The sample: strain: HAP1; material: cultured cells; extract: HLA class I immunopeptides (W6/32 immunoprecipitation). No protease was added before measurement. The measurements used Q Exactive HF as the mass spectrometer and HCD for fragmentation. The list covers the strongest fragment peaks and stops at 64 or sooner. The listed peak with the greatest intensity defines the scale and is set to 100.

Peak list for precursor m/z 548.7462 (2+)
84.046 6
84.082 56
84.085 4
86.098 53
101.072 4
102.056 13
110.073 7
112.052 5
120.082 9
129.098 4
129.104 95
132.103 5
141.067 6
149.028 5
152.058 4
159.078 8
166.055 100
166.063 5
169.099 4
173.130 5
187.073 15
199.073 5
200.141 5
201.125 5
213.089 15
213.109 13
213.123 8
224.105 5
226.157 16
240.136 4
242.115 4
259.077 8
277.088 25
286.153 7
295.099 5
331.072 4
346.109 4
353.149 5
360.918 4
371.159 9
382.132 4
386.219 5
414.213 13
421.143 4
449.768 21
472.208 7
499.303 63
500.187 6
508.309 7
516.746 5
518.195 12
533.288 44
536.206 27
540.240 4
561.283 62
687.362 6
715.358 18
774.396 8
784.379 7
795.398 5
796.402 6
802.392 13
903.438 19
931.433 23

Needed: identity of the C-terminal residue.
Methionine [M].

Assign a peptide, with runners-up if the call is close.
1. REQFPGSEM[Oxidation] [firm]

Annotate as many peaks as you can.
84.046 immonium E-H2O, 101.072 immonium Q, 102.056 immonium E, 120.082 immonium F, 166.055 y(1), 224.105 int PGS-H2O, 242.115 int PGS, 277.088 y(2)-H2O, 286.153 b(2), 295.099 y(2), 371.159 int PGSE, 382.132 y(3), 386.219 a(3), 414.213 b(3), 421.143 y(4)-H2O, 472.208 y(5)-CH4SO, 516.746 parent-CH4SO++, 518.195 y(5)-H2O, 533.288 a(4), 536.206 y(5), 561.283 b(4), 687.362 a(6), 715.358 b(6), 774.396 a(7), 784.379 b(7)-H2O, 802.392 b(7), 903.438 a(8), 931.433 b(8)